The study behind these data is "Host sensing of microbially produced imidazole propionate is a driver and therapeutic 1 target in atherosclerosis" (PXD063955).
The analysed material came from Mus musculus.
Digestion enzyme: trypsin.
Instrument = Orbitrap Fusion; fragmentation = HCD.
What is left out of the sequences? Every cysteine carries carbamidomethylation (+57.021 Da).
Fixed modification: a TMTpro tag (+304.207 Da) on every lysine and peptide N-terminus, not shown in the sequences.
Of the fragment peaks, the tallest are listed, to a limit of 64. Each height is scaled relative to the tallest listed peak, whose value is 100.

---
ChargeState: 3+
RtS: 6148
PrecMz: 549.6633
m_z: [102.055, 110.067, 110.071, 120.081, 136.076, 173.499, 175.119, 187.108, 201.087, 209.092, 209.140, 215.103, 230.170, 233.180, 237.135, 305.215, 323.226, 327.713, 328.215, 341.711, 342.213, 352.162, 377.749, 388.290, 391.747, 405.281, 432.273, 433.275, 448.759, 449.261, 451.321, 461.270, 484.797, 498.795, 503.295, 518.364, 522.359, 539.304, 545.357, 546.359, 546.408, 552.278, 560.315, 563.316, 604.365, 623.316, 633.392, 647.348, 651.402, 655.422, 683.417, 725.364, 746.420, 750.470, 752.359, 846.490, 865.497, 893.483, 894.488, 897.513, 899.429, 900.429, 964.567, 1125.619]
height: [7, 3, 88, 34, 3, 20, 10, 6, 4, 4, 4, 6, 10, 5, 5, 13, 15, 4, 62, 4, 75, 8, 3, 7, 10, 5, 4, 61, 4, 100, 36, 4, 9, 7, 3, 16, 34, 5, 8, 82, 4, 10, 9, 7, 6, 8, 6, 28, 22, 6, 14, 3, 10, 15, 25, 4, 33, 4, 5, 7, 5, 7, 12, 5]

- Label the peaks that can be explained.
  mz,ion
451.321,y1
522.359,y2
651.402,y3
750.470,y4
865.497,y5
964.567,y6
433.275,b1
546.359,b2
683.417,b3
342.213,b3²⁺
391.747,b4²⁺
897.513,b5
449.261,b5²⁺
498.795,b6²⁺
1125.619,b7
563.316,b7²⁺
633.392,y3-H2O
405.281,a1
518.364,a2
655.422,a3
187.108,internal-VD-CO
201.087,internal-EA
209.140,internal-HV-CO
215.103,internal-VD
237.135,internal-HV
352.162,internal-HVD
102.055,Imm-E
110.071,Imm-H
305.215,cleaved tag

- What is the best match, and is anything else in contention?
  {"QIHVDVEAK": 0.99}